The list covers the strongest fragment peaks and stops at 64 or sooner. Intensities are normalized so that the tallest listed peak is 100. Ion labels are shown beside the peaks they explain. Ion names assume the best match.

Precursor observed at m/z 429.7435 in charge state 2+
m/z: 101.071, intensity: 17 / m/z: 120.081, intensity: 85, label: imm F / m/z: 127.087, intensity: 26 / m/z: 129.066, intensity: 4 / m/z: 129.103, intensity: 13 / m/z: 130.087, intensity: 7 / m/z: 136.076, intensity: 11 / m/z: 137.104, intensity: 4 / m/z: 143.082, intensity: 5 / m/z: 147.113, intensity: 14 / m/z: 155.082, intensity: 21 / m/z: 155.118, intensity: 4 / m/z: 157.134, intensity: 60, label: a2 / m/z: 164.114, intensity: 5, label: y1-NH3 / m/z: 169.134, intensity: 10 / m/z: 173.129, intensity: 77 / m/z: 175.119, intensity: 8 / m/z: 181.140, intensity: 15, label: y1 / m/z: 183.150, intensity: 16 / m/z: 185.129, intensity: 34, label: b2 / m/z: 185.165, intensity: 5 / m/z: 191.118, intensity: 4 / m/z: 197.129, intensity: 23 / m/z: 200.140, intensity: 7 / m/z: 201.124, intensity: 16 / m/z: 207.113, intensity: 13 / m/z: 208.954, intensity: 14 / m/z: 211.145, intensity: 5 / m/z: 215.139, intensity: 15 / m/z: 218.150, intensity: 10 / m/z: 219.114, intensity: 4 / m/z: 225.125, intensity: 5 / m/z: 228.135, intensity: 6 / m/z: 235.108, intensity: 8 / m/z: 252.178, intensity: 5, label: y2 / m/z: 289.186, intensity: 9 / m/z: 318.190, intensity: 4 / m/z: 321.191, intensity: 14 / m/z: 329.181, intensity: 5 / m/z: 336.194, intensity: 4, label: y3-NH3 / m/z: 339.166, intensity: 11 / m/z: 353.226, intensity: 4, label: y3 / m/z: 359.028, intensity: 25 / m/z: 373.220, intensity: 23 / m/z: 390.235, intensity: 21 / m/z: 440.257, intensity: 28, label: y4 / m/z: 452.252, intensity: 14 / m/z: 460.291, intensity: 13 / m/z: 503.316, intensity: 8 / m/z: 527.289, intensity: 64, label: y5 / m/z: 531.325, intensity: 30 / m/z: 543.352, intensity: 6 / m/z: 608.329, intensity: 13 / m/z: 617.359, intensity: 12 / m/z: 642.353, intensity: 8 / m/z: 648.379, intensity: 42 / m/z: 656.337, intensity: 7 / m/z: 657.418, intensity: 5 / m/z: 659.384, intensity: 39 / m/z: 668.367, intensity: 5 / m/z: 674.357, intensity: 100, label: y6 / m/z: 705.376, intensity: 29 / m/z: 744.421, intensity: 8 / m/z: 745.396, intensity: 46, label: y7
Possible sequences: {"LAFSSTAR[+6.0201]": "99%"}
Elemental formula: C31[13C]6H61N11O12
Calculated mass: 857.4702 Da
Intensity explained: 38%
Bond coverage: 7 of 7
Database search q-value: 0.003
Protein match: Mitochondrial-processing peptidase subunit alpha (PMPCA, Q10713)
Protein positions: 115-122
Order taken from the database: none

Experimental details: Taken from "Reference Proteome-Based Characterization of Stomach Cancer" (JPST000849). This sample is of Homo sapiens origin. Recorded for this sample: strain: MKN-74; material: cells; health: stomach cancer; fraction: fraction 7. Protein digestion was performed with trypsin. Data were collected with HCD fragmentation on Q Exactive.